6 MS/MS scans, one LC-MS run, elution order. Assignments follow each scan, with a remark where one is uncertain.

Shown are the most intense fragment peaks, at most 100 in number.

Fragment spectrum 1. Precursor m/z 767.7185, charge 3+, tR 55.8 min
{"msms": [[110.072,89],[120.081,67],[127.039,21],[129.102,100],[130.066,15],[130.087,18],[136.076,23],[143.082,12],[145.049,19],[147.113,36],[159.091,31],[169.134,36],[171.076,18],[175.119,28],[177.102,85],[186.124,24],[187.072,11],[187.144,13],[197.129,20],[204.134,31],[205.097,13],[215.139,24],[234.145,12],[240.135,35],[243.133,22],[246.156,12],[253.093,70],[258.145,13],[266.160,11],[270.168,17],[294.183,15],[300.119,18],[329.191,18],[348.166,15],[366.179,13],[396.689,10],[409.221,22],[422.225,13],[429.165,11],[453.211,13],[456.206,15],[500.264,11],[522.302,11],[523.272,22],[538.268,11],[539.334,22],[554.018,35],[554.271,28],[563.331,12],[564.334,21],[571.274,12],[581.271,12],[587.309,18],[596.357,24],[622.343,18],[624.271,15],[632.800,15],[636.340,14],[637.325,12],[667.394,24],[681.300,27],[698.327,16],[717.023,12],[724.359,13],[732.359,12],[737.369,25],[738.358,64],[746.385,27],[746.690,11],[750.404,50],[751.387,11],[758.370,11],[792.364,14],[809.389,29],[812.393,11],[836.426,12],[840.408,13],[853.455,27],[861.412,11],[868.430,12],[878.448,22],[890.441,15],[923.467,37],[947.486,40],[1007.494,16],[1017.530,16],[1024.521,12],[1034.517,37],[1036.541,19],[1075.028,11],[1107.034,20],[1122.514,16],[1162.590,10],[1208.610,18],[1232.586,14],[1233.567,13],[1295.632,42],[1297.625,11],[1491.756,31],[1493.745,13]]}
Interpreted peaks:
  147.113 y1
  234.145 y2
  422.225 y4
  523.272 y5
  622.343 y6
  737.369 y7
  836.426 y8
  923.467 y9
  1036.541 y10
  1208.610 y12
  1295.632 y13
  1491.756 y15
  746.385 y15++
  1024.521 y21++
  253.093 b2
  366.179 b3
  453.211 b4
  624.271 b6
  681.300 b7
  809.389 b8
  632.800 b13++
  129.102 y1-H2O
  130.087 y1-NH3
  348.166 b3-H2O
  792.364 b8-NH3
  396.689 b8-NH3++
  538.268 b11-NH3++
  240.135 internal LSG-H2O
  258.145 internal LSG
  456.206 internal PVSGD
  110.072 immonium H
Proposed peptide: HDLSGNGKPVSGDISVDVTSTSK with an M+1 precursor
Conf.: confident
Modifications: none; Neutral mass: 2300.134 Da (M+1 peak)

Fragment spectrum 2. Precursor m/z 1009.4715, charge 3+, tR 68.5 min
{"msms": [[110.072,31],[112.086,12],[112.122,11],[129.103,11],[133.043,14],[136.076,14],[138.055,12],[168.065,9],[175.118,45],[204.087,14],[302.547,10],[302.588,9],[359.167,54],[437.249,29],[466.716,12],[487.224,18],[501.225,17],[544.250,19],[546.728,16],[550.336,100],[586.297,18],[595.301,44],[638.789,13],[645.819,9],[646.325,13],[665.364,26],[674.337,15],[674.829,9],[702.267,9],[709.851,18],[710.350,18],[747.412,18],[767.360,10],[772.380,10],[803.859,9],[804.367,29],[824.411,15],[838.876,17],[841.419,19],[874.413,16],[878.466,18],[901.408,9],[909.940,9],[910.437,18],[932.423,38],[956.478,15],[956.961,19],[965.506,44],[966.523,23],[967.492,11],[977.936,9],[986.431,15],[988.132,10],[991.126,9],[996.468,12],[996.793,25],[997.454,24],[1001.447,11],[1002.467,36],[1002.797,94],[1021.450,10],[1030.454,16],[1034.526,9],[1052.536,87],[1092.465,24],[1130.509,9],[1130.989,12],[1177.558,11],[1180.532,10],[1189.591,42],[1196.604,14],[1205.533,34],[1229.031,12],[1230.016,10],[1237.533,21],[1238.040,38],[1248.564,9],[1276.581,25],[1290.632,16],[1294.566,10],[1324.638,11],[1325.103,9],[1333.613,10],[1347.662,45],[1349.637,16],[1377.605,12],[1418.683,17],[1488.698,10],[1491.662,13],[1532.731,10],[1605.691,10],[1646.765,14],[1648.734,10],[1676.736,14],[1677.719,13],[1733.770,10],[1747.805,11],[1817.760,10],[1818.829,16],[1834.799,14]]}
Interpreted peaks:
  175.118 y1
  437.249 y3
  550.336 y4
  665.364 y5
  878.466 y7
  965.506 y8
  1052.536 y9
  1189.591 y10
  595.301 y10++
  1290.632 y11
  645.819 y11++
  1347.662 y12
  674.337 y12++
  1418.683 y13
  709.851 y13++
  1532.731 y14
  1646.765 y15
  1747.805 y16
  874.413 y16++
  909.940 y17++
  359.167 b3
  487.224 b4
  544.250 b5
  804.367 b7
  932.423 b8
  466.716 b8++
  1092.465 b9
  546.728 b9++
  1205.533 b10
  1276.581 b11
  638.789 b11++
  1377.605 b12
  1491.662 b13
  1605.691 b14
  1676.736 b15
  838.876 b15++
  1733.770 b16
  1834.799 b17
  986.431 b18++
  1130.509 b21++
  1237.533 b23++
  747.412 y6-NH3
  1034.526 y9-H2O
  586.297 y10-H2O++
  1817.760 b17-NH3
  977.936 b18-NH3++
  1021.450 b19-NH3++
  1229.031 b23-NH3++
  1002.467 precursor-H2O+++
  1002.797 precursor-NH3+++
  110.072 immonium H
  112.086 immonium R-NH3
  133.043 immonium C(cam)
  136.076 immonium Y
  646.325 y11++ iso1
  710.350 y13++ iso1
  910.437 y17++ iso1
  1238.040 b23++ iso1
Proposed peptide: RSDQGPYQC(cam)IATNNAGTHSSNVDIYVR with an M+3 precursor
Conf.: fairly confident
Modifications: carbamidomethylation on C9; Neutral mass: 3025.393 Da (M+3 peak)

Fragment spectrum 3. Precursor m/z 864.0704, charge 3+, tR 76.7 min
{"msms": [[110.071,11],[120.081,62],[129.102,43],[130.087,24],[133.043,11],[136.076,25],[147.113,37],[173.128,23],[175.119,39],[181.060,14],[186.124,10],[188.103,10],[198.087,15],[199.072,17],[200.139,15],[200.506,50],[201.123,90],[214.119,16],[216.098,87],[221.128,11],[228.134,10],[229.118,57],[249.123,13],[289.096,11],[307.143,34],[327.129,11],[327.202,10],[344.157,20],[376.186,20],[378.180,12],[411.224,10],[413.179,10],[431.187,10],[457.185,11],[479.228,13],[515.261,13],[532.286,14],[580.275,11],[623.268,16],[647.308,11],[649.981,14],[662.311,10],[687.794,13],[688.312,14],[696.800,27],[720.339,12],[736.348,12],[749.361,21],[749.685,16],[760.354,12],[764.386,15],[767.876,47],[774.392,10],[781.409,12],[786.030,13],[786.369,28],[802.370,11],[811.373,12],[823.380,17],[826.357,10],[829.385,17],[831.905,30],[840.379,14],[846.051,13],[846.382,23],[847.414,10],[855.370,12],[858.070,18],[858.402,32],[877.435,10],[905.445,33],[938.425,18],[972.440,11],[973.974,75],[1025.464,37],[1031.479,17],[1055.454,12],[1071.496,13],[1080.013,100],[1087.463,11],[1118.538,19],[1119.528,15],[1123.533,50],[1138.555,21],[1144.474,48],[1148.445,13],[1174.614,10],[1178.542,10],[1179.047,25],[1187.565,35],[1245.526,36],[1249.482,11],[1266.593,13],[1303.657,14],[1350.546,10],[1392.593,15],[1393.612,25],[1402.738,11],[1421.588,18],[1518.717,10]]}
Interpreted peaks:
  175.119 y1
  532.286 y4
  858.402 y6
  1118.538 y8
  767.876 y11++
  831.905 y12++
  905.445 y13++
  973.974 y14++
  1031.479 y15++
  1080.013 y16++
  1123.533 y17++
  1187.565 y18++
  216.098 b2
  344.157 b3
  431.187 b4
  1055.454 b9
  736.348 b12++
  515.261 y4-NH3
  823.380 y12-NH3++
  1071.496 y16-NH3++
  1178.542 y18-H2O++
  1179.047 y18-NH3++
  198.087 b2-H2O
  199.072 b2-NH3
  327.129 b3-NH3
  413.179 b4-H2O
  188.103 a2
  858.070 precursor-NH3+++
  110.071 immonium H
  120.081 immonium F
  136.076 immonium Y
Proposed peptide: SQQSPDHFQPYRPYYYPPYR with an M+1 precursor
Conf.: confident
Modifications: none; Neutral mass: 2589.189 Da (M+1 peak)

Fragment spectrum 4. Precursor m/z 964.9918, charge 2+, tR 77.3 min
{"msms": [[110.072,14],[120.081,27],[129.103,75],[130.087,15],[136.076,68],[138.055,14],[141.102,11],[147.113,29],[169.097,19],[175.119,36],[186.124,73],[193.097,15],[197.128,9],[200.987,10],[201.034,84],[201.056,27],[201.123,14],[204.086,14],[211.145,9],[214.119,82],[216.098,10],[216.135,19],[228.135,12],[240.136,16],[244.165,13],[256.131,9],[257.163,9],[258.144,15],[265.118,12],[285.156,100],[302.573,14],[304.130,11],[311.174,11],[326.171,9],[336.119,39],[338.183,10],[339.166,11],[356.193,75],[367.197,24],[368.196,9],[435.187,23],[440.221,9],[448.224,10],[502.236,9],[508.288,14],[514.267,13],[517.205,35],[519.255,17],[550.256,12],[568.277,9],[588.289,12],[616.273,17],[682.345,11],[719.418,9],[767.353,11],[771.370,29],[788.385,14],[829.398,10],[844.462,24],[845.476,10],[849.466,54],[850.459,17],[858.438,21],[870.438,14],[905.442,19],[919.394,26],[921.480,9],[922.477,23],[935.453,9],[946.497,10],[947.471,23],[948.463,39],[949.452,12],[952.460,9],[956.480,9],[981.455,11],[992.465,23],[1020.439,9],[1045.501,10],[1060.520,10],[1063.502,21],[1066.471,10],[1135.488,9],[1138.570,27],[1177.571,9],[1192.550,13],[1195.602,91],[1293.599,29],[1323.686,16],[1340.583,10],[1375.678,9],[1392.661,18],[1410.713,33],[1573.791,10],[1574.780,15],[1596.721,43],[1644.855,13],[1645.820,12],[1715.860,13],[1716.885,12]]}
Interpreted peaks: -
Proposed peptide: no reliable match
Neutral mass: 1927.969 Da

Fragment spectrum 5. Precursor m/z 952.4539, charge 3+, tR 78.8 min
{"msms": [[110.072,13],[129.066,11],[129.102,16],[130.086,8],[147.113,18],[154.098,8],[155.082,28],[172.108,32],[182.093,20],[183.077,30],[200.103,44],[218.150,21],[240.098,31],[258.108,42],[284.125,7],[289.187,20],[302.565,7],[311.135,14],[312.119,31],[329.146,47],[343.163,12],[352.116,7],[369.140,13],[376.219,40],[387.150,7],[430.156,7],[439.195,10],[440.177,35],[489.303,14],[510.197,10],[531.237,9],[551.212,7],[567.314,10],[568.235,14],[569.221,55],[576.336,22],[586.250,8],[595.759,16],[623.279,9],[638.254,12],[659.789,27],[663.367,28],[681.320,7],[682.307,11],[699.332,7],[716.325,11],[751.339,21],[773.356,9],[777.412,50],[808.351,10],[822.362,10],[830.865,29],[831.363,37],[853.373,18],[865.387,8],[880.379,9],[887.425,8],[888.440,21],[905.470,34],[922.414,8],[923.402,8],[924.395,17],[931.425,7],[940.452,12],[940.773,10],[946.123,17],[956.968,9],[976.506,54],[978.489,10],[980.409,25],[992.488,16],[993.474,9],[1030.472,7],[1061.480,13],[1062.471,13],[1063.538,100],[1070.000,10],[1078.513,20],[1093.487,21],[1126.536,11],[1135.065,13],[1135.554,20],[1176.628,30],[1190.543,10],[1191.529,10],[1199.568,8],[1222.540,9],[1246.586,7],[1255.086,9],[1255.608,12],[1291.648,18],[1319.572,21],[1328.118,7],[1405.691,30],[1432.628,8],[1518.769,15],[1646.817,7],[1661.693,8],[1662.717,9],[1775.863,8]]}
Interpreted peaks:
  147.113 y1
  218.150 y2
  289.187 y3
  376.219 y4
  489.303 y5
  576.336 y6
  663.367 y7
  777.412 y8
  905.470 y9
  976.506 y10
  1063.538 y11
  1176.628 y12
  1291.648 y13
  1405.691 y14
  1518.769 y15
  1646.817 y16
  1775.863 y17
  888.440 y17++
  956.968 y18++
  992.488 y19++
  1078.513 y21++
  1135.065 y22++
  1199.568 y23++
  1328.118 y25++
  200.103 b2
  329.146 b3
  586.250 b5
  699.332 b6
  129.102 y1-H2O
  130.086 y1-NH3
  1070.000 y21-NH3++
  1126.536 y22-NH3++
  1255.086 y24-NH3++
  182.093 b2-H2O
  183.077 b2-NH3
  311.135 b3-H2O
  312.119 b3-NH3
  439.195 b4-H2O
  440.177 b4-NH3
  568.235 b5-H2O
  569.221 b5-NH3
  681.320 b6-H2O
  682.307 b6-NH3
  853.373 b8-H2O
  531.237 b10-H2O++
  595.759 b11-H2O++
  659.789 b12-H2O++
  1432.628 b13-NH3
  716.325 b13-H2O++
  773.356 b14-H2O++
  1661.693 b15-NH3
  830.865 b15-H2O++
  831.363 b15-NH3++
  1030.472 b19-H2O++
  172.108 a2
  946.123 precursor-H2O+++
  240.098 internal EQ-H2O
  258.108 internal EQ
  343.163 internal LND
  369.140 internal EQE-H2O
  387.150 internal EQE
  110.072 immonium H
Proposed peptide: QAEQELGDAHEQLNDLSAQNSSLSAAK with an M+1 precursor
Conf.: confident
Modifications: none; Neutral mass: 2854.340 Da (M+1 peak)

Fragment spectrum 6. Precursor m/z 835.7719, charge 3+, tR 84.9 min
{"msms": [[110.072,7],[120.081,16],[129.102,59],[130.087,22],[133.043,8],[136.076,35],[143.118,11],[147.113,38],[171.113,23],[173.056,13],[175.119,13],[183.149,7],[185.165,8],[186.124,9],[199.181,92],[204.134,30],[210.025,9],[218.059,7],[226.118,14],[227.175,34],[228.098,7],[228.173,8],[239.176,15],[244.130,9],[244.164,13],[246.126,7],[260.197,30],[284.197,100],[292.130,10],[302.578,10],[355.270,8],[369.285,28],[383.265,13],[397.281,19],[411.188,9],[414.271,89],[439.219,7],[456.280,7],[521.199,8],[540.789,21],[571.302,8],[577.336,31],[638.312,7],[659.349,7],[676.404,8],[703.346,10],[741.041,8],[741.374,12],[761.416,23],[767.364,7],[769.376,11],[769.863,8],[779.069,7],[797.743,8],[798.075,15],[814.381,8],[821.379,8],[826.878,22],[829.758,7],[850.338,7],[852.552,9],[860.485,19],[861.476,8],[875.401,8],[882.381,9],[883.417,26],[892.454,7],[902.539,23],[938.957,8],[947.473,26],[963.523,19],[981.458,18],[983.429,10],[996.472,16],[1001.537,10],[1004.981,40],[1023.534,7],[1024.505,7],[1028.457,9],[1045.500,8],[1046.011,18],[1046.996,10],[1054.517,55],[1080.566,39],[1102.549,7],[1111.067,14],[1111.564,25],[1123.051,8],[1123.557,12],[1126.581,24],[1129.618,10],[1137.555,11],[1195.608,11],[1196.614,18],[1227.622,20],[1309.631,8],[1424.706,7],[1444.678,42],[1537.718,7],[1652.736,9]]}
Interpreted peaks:
  147.113 y1
  260.197 y2
  761.416 y6
  860.485 y7
  1023.534 y8
  1080.566 y9
  540.789 y9++
  1195.608 y10
  1309.631 y11
  1537.718 y13
  769.376 y13++
  1652.736 y14
  826.878 y14++
  883.417 y15++
  947.473 y16++
  1004.981 y17++
  1054.517 y18++
  1111.067 y19++
  741.041 y19+++
  797.743 y21+++
  171.113 b2
  284.197 b3
  397.281 b4
  852.552 b8
  741.374 b14++
  1123.051 b20++
  129.102 y1-H2O
  130.087 y1-NH3
  703.346 y12-H2O++
  938.957 y16-NH3++
  996.472 y17-NH3++
  1045.500 y18-H2O++
  1046.011 y18-NH3++
  1102.549 y19-NH3++
  143.118 a2
  369.285 a4
  829.758 precursor-NH3+++
  173.056 internal DG
  199.181 internal LI-CO
  227.175 internal LI
  244.130 internal DK
  383.265 internal GLIV
  456.280 internal IVDK
  136.076 immonium Y
  798.075 y21+++ iso1
  1111.564 y19++ iso1
  1123.557 b20++ iso1
  1196.614 y10 iso1
Proposed peptide: LGLIVDKIDNNNDGYVSREELK with an M+1 precursor
Conf.: confident
Modifications: none; Neutral mass: 2504.294 Da (M+1 peak)

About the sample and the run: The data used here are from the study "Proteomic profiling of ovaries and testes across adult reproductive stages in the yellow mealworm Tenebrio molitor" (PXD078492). In terms of species, the sample is from Tenebrio molitor. Sample conditions: material: ovary; time: 1 days post-eclosion. Protein cleavage by trypsin. Spectra were acquired by HCD fragmentation; the instrument was Q Exactive HF.